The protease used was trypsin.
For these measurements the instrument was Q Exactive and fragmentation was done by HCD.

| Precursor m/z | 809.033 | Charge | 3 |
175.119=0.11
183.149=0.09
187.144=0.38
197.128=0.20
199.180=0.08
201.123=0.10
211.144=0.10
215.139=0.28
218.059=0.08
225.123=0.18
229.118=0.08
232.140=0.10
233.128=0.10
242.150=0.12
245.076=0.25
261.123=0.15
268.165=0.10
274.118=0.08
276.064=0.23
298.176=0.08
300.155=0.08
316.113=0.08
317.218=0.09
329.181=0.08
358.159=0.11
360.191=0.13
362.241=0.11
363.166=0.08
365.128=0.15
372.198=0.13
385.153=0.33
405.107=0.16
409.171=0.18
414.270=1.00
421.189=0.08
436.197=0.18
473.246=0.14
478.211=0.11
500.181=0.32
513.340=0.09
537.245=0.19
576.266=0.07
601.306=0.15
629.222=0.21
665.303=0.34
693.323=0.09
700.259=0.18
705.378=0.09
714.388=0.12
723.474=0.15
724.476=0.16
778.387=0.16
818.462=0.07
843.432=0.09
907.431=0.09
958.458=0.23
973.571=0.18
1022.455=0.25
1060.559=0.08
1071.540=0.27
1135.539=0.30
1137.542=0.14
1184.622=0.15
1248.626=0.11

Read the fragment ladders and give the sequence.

The precursor m/z of 809.033 at charge 3+ translates to a neutral mass of 2424.077 Da.

Beginning at water plus a proton (19.018), read the y ions from the C-terminus:
y1 175.119: +156.101 = R
y2 232.140: +57.021 = G
y4 436.197: +204.057 = tentatively G + M(+15.99), order unknown
y5 537.245: +101.048 = T
y6 665.303: +128.058 = Q
y7 778.387: +113.084 = L/I
y8 907.431: +129.044 = E
y9 1022.455: +115.024 = D
y10 1135.539: +113.084 = L/I
y11 1248.626: +113.087 = L/I
MH+ exceeds the last y ion by 1176.46, corresponding to an open gap

The b ions, taken from the N-terminus, build up from a proton (1.007):
b? 225.123: +224.116 = an open gap
b? 385.153: +160.030 = C(+57.02)
b? 500.181: +115.028 = D
b? 629.222: +129.041 = E
b? 700.259: +71.037 = A

Across the two ladders, b 700.259 to the complement of y 1248.626: 477.21 = an open gap

These singly charged ions give only part of the sequence: [gap 224.116]C(cam)DEA[gap 477.21]LLDELQT[gap 204.057]GR. Read L as L or I.

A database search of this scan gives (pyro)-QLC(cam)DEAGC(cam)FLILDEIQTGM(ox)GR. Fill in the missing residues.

The gap of 224.116 is (pyro)-QL, calculated 224.116.
The gap of 477.21 is GC(cam)FL, calculated 477.205.
The gap of 204.057 is GM(ox), calculated 204.057.
Whole peptide: calculated 2424.076 Da, measured 2424.077.

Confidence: confident
Fragment ions:
175.119  y1
197.128  a2
225.123  b2
232.140  y2
316.113  int. DEA
358.159  int. LDE
365.128  int. GC(cam)F
372.198  y4-CH4SO
385.153  b3
405.107  int. C(cam)DE
421.189  int. C(cam)FL
436.197  y4
473.246  y5-CH4SO
478.211  int. GC(cam)FL
500.181  b4
537.245  y5
601.306  y6-CH4SO
629.222  b5
665.303  y6
700.259  b6
714.388  y7-CH4SO
778.387  y7
843.432  y8-CH4SO
907.431  y8
958.458  y9-CH4SO
1022.455  y9
1071.540  y10-CH4SO
1135.539  y10
1184.622  y11-CH4SO
1248.626  y11